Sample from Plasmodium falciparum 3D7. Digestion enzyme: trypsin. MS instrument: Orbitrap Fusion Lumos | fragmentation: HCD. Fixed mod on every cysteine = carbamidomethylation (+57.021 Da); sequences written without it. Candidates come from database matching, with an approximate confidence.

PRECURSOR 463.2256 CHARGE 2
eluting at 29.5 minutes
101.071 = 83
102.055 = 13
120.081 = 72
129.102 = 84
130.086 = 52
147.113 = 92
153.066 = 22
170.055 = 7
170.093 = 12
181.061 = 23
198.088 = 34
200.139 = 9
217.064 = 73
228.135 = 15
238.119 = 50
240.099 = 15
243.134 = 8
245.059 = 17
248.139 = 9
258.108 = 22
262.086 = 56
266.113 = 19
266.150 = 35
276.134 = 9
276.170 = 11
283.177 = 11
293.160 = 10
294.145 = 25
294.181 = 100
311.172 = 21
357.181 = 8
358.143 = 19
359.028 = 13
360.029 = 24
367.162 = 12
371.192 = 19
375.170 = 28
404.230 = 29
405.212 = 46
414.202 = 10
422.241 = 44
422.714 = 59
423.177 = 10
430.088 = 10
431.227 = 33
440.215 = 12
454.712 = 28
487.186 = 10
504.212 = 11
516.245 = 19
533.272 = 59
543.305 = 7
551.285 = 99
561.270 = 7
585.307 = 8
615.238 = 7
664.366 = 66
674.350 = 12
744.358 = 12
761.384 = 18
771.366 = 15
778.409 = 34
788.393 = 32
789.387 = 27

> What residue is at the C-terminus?
Lysine [K].

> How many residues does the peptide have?
The peptide has 7 residues.

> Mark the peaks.
y1 +K (147.11) | y2 +F (294.18) | y3 +Q (422.24) | y4 +E (551.29) | y5 +L (664.37) | y6 +N (778.41) | b2 +M(+15.99)N (262.09) | b3 +L (375.17) | b4 +E (504.21) | y1-H2O (129.10) | y1-NH3 (130.09) | y2-H2O (276.17) | y3-H2O (404.23) | y3-NH3 (405.21) | y4-H2O (533.27) | y6-NH3 (761.38) | b2-CH4SO (198.09) | b2-NH3 (245.06) | b3-CH4SO (311.17) | b3-NH3 (358.14) | b4-CH4SO (440.22) | b4-NH3 (487.19) | precursor-CH4SO²⁺ (431.23) | precursor-NH3²⁺ (454.71) | internal NL-CO (200.14) | internal NL (228.14) | internal EQ-H2O (240.10) | internal LE (243.13) | internal QF-CO (248.14) | internal EQ (258.11) | internal QF (276.13) | internal LEQ (371.19) | imm(Q) (101.07) | imm(E) (102.06) | imm(F) (120.08)

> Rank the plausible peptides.
M(+15.99)NLEQFK
Confidence: 0.99
Alternatives: none

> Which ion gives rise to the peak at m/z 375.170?
It is b3 at m/z 375.170: the first 3 residues (MNL), charge 1+.

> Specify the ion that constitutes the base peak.
It is y2 at m/z 294.181: the last 2 residues (FK), charge 1+.

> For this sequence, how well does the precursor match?
The m/z calculates to 463.2260, so the error is -0.9 ppm.

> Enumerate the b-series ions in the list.
b2, b3 and b4.